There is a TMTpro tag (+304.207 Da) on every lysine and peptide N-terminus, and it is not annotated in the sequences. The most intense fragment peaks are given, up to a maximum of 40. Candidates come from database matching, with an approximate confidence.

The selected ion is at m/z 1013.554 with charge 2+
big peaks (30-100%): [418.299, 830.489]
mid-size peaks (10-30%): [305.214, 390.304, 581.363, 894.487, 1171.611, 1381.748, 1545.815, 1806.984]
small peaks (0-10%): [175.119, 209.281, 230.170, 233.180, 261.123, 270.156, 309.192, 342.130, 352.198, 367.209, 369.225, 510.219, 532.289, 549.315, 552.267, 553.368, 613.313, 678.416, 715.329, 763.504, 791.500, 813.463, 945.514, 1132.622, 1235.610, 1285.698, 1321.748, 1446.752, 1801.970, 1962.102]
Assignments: {"y1 +R": 175.119, "y3 +PP": 369.225, "y5 +PM[Oxidation]": 613.313, "y8 +PAI": 894.487, "y11 +PED": 1235.610, "b1 +I": 418.299, "b2 +Y": 581.363, "b3 +P": 678.416, "b4 +L": 791.500, "b7 +PED": 1132.622, "y3-NH3": 352.198, "y5-CH4SO": 549.315, "y8-CH4SO": 830.489, "y9-CH4SO": 945.514, "y11-CH4SO": 1171.611, "y13-CH4SO": 1381.748, "a1": 390.304, "a2": 553.368, "a4": 763.504, "int(PED)": 342.130, "int(PEDPA)": 510.219, "int(PLPED)": 552.267, "cleaved tag": 305.214}
Candidates, best first:
1) IYPLPEDPAIPM[Oxidation]PPR - secure
Mods: oxidation on M12
Elemental formula: C88[13C]7H149N19[15N]2O25S
Calculated monoisotopic mass: 2025.0930 Da
Matched intensity: 81%
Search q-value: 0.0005
Protein match: Dysferlin (DYSF, O75923)
Position in protein: 1551-1565
Measured neutral mass: 2025.093 Da
Residues whose order the peaks leave open: P5-D7, P8-I10, P11-M12

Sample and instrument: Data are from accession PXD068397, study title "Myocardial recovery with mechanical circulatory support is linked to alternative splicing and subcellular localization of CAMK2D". The sample was prepared from Homo sapiens. Enzyme used for proteolysis: trypsin. Analysis was carried out on Q Exactive HF-X. Fragment m/z values are singly charged equivalents where a charge could be assigned, and as recorded otherwise.